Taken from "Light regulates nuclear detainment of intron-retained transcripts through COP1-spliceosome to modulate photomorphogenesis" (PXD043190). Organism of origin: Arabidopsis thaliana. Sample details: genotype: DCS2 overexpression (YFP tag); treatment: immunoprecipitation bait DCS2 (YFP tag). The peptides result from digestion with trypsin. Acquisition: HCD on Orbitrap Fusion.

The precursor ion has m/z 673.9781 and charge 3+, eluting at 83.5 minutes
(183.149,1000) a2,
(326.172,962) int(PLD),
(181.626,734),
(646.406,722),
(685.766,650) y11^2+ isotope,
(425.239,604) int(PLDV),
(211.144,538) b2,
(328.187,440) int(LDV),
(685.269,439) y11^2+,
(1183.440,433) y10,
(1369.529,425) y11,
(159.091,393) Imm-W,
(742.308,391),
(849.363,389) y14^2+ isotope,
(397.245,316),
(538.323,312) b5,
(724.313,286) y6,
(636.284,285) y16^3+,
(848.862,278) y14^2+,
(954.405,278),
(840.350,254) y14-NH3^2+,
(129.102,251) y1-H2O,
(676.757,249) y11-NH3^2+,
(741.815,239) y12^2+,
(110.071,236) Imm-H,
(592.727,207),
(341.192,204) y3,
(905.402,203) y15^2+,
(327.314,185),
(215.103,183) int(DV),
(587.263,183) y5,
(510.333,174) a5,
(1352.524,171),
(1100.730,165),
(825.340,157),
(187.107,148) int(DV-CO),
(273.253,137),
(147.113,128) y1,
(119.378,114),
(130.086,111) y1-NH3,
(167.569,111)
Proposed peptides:
* IPLDVIWNDDDHMDGHK - almost certain, 99%
Modifications: none
Molecular formula: C88H130N24O29S
Calculated mass: 2018.9156 Da
Mass error: -1.6 ppm
Bond coverage: 10 of 16
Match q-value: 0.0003
Residues whose order the peaks leave open: D4-V5, N8-D11, M13-D14, G15-H16